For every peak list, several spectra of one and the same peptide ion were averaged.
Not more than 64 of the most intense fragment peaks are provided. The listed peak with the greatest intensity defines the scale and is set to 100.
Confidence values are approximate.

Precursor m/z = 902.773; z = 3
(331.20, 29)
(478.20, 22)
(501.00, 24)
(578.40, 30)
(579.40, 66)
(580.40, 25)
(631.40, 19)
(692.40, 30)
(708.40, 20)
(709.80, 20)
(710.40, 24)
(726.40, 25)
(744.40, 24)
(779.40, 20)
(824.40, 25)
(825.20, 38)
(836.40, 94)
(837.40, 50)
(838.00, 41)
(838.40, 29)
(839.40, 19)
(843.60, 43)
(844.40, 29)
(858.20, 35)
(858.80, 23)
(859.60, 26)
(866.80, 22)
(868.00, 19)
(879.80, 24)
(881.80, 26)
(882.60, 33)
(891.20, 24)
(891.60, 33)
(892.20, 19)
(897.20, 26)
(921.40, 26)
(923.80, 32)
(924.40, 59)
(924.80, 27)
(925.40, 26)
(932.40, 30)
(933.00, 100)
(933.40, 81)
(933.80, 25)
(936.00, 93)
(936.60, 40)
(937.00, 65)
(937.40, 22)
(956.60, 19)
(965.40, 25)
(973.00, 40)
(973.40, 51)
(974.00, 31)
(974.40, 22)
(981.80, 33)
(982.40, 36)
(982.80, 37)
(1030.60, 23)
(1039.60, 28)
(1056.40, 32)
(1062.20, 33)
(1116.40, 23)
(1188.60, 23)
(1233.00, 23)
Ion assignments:
- 331.20: y3 +SPK
- 478.20: y4 +M(+15.99)
- 579.40: y5 +T
- 692.40: y6 +L
- 779.40: y7 +S
- 836.40: y8 +G
- 709.80: y13++
- 932.40: y17++
- 982.40: y18++ +V
- 631.40: b6
- 744.40: b7 +L
- 936.00: b17++
- 1188.60: b22++
- 956.60: b9-H2O
- 891.60: b16-H2O++
- 726.40: b13++ or b7-H2O
- 843.60: b8 or b15++
- 897.20: prec-H2O+++
- 580.40: y5 13C
- 837.40: y8 13C
Peptide call: TTSDLLLVMSNLYSM(+15.99)NAGSLTM(+15.99)SPK
Conf.: 0.85
Mods: oxidation on M15 and oxidation on M22
Monoisotopic mass: 2705.2962 Da
Bond coverage: 10 of 24

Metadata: Organism of origin: Danio rerio. The fragments were produced by CID. Fragment tolerance: 0.5 m/z.